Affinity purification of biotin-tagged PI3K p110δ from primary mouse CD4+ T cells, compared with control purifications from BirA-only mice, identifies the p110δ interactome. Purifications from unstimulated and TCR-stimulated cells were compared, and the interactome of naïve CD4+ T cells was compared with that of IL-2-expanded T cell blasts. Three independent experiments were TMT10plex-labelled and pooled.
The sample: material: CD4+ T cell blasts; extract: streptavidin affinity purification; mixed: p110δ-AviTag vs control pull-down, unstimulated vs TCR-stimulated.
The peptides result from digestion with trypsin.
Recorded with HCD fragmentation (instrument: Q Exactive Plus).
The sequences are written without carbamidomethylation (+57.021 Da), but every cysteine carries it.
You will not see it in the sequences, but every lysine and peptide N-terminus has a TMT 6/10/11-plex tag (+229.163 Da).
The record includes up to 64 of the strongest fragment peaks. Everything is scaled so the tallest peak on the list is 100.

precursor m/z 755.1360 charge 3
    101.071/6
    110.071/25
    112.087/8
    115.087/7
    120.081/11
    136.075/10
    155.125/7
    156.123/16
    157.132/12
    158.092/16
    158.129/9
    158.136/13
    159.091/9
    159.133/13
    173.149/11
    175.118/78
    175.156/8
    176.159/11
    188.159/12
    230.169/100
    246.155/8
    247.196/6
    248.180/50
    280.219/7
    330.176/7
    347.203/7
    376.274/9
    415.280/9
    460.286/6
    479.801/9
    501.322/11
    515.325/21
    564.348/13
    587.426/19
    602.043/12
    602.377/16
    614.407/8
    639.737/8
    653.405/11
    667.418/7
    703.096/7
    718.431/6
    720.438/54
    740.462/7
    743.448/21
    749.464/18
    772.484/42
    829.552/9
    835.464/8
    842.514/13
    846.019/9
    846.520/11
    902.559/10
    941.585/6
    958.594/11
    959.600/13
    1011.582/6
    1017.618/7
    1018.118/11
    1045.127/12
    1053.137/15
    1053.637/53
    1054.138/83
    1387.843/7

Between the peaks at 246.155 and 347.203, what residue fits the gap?
Measured gap 101.048 versus residue mass 101.048: a match to threonine (T).

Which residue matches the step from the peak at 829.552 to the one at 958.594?
The match is glutamate (E): gap 129.042, residue mass 129.043.

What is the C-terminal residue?
R (arginine).

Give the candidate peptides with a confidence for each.
* KIEEIKDFLLTAR (confidence 99%)

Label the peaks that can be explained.
175.118: y1+, 246.155: y2+, 347.203: y3+, 460.286: y4+, 720.438: y6+, 835.464: y7+, 653.405: y9++, 587.426: b1+, 829.552: b3+, 415.280: b3++, 958.594: b4+, 479.801: b4++, 772.484: b7++, 846.019: b8++, 902.559: b9++, 158.092: y1-NH3+, 330.176: y3-NH3+, 749.464: p-NH3+++, 112.087: Imm-R-NH3, 120.081: Imm-F, 230.169: cleaved tag, 846.520: b8++ isotope

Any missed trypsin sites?
Missed cleavage count: 2; located after K1 and K6.